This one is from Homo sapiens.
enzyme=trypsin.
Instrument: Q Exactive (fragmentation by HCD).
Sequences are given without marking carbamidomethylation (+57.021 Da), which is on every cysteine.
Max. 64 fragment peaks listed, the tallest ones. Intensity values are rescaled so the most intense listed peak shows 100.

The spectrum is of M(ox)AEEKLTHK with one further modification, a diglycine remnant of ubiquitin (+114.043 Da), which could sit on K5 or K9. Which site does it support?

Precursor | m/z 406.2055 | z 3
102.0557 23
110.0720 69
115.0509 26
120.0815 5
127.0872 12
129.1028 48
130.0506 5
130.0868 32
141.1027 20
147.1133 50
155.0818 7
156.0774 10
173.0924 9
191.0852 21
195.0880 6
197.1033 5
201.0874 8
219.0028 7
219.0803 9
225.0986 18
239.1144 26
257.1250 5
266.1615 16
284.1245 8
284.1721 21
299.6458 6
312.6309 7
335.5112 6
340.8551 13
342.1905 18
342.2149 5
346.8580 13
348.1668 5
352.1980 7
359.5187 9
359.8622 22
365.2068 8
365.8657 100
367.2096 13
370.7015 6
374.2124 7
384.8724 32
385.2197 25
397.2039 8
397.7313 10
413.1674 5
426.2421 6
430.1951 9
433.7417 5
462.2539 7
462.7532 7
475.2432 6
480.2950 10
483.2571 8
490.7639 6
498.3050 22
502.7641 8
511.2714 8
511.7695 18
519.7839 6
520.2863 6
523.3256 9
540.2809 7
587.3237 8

The modification resides on K5; written in full, M(ox)AEEK(gg)LTHK. K5 fits y1 at 147.1133, y3 at 385.2197 and y4 at 498.3050; the alternative, K9, fails to.

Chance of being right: 99%
Annotated peaks: 102.0557 -> immonium E, 110.0720 -> immonium H, 129.1028 -> y1-H2O, 130.0868 -> y1-NH3, 147.1133 -> y1, 155.0818 -> b2-CH4SO, 191.0852 -> a2, 219.0803 -> b2, 266.1615 -> y2-H2O, 284.1245 -> b3-CH4SO, 284.1721 -> y2, 352.1980 -> int(LTH), 367.2096 -> y3-H2O, 384.8724 -> prec-CH4SO^3+, 385.2197 -> y3, 413.1674 -> b4-CH4SO, 426.2421 -> y6-H2O^2+, 480.2950 -> y4-H2O, 490.7639 -> y7-H2O^2+, 498.3050 -> y4